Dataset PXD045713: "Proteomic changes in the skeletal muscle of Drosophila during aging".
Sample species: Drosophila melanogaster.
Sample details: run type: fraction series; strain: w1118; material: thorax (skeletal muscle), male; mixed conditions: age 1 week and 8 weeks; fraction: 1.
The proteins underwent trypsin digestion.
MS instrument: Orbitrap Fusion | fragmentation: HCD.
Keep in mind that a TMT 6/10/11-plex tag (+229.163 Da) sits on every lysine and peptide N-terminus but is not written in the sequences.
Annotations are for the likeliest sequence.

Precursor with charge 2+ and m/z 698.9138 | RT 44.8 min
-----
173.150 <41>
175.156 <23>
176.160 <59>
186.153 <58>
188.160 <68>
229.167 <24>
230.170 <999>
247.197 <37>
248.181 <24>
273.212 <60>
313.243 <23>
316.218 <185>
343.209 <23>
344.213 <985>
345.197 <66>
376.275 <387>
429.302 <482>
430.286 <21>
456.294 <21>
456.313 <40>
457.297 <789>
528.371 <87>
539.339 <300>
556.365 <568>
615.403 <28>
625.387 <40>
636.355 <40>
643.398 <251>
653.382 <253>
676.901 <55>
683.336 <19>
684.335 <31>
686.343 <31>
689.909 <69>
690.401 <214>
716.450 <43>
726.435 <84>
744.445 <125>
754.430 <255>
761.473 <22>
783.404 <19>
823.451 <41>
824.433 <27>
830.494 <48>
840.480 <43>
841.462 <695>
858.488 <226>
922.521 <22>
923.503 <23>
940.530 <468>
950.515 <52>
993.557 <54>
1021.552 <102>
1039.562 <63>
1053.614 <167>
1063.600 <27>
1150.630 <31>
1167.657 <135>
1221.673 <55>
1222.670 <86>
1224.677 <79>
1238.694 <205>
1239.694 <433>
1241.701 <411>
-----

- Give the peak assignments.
  376.275 y1 +K; 539.339 y2 +Y; 653.382 y3 +N; 754.430 y4 +T; 841.462 y5 +S; 940.530 y6 +V; 1053.614 y7 +I; 344.213 b1 +N; 457.297 b2 +I; 556.365 b3 +V; 643.398 b4 +S; 744.445 b5 +T; 858.488 b6 +N; 1021.552 b7 +Y; 636.355 y3-NH3; 823.451 y5-H2O; 824.433 y5-NH3; 922.521 y6-H2O; 923.503 y6-NH3; 625.387 b4-H2O; 726.435 b5-H2O; 840.480 b6-H2O; 316.218 a1; 429.302 a2; 528.371 a3; 615.403 a4; 716.450 a5; 830.494 a6; 993.557 a7; 689.909 prec-H2O(2+); 690.401 prec-NH3(2+); 230.170 tag ion

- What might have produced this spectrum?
  NIVSTNYK - 99%

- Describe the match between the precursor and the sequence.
  The m/z should be 698.9137 in theory, so the error is +0.2 ppm.

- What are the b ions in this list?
  b1, b2, b3, b4, b5, b6 and b7.

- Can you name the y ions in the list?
  y1, y2, y3, y4, y5, y6 and y7.

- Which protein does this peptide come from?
  Laminin subunit alpha (LanA, Q00174), residues 3601 to 3608 (other genes whose proteins hold it: 1).